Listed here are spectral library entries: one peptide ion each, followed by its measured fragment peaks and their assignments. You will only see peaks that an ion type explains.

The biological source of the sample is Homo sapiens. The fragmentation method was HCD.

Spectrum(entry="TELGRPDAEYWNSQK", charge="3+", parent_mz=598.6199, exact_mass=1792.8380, peaks=[
    (129.103,21,"y1-H2O"),
    (130.086,9,"y1-NH3"),
    (136.076,24,"Imm-Y"),
    (147.113,13,"y1"),
    (159.092,17,"Imm-W"),
    (203.103,86,"a2"),
    (213.087,7,"b2-H2O"),
    (231.098,49,"b2"),
    (257.160,3,"y2-H2O"),
    (258.145,11,"y2-NH3"),
    (275.171,5,"y2"),
    (327.211,5,"internal-LGR"),
    (362.203,14,"y3"),
    (459.217,6,"y4-NH3"),
    (476.245,15,"y4"),
    (539.295,8,"b5-H2O"),
    (645.300,5,"y5-NH3"),
    (662.327,15,"y5"),
    (717.324,5,"y12-NH3++"),
    (725.837,33,"y12++"),
    (773.378,6,"y13-H2O++"),
    (773.868,15,"y13-NH3++"),
    (782.381,100,"y13++"),
    (825.389,15,"y6"),
    (837.902,5,"y14-H2O++"),
    (838.395,6,"y14-NH3++"),
    (846.900,14,"y14++"),
    (969.472,12,"b9"),
    (1025.475,5,"y8"),
    (1237.552,6,"y10")
])
Confidence in the match: high